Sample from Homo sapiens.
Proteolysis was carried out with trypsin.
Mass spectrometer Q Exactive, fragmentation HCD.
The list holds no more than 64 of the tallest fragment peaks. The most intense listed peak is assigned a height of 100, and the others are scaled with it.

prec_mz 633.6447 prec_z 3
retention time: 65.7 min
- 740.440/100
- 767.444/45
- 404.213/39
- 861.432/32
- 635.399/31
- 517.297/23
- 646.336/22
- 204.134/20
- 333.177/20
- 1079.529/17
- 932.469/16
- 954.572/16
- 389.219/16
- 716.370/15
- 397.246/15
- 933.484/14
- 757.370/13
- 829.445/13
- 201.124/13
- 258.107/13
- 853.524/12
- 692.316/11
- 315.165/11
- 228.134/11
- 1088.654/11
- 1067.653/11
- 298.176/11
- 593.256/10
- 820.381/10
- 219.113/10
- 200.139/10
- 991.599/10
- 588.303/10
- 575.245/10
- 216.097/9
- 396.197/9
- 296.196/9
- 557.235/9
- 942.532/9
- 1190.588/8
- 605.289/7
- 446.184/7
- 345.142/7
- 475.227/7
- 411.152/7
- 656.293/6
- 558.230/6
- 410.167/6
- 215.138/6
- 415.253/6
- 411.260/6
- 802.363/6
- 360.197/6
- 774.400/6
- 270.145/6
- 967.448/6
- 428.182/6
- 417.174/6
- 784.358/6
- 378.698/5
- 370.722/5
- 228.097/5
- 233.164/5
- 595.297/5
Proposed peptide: STGEAFVQFASQEIAE(+57.02)K - possible; STGEAFVQFASQEIAEK(+57.02) - unlikely
The peaks do not settle the modification site.
Observed mass: 1897.912 Da
Annotation for the leading candidate: 228.097 -> b3-18 | 258.107 -> GEA internal | 315.165 -> y2-18 | 333.177 -> y2 | 345.142 -> SQE internal | 378.698 -> y6-18^2 | 404.213 -> y3 | 428.182 -> b5-18 | 446.184 -> b5 | 517.297 -> y4 | 575.245 -> b6-18 | 593.256 -> b6 | 595.297 -> y10-18^2 | 646.336 -> y5 | 692.316 -> b7 | 757.370 -> y6-17 | 774.400 -> y6 | 802.363 -> b8-18 | 820.381 -> b8 | 861.432 -> y7 | 932.469 -> y8 | 967.448 -> b9 | 1079.529 -> y9